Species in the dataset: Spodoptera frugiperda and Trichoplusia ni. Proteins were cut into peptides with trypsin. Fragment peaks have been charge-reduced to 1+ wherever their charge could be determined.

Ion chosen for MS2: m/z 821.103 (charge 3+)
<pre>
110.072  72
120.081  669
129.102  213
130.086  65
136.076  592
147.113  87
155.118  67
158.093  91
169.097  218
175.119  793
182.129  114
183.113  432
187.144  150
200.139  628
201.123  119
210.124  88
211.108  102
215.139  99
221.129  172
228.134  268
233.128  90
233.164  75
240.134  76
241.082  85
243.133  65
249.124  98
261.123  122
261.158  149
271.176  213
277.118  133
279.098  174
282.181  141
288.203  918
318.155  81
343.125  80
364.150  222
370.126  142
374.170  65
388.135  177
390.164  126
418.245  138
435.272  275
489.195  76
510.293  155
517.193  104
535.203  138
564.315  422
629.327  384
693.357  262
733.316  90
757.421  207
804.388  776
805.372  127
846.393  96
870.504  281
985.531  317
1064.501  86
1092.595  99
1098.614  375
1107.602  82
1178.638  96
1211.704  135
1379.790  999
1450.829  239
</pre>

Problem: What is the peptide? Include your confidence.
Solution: QVYDSGTIFAPAILDIKPEDLR
Chance of being right: 0.99

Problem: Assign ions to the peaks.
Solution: immonium F (120.08), immonium Y (136.08), y1-NH3 (158.09), AP internal (169.10), y1 (175.12), TI-CO internal (187.14), a2 (200.14), b2-H2O (210.12), b2-NH3 (211.11), TI internal (215.14), b2 (228.13), IF-CO internal (233.16), APA internal (240.13), IF internal (261.16), y2-NH3 (271.18), YD internal (279.10), PAI internal (282.18), y2 (288.20), b3-NH3 (374.17), b4-NH3 (489.20), PAILD internal (510.29), y5 (629.33), b7-H2O (733.32), y6 (757.42), b8-H2O (846.39), y7 (870.50), y8 (985.53), b10-H2O (1064.50), y9 (1098.61), y10 (1211.70), y12 (1379.79), y13 (1450.83)

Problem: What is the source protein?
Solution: 60S acidic ribosomal protein P0 (LOC118262435, Q8WQJ2, Spodoptera frugiperda), residues 191 to 212; the same sequence is also encoded elsewhere (other genes: 1).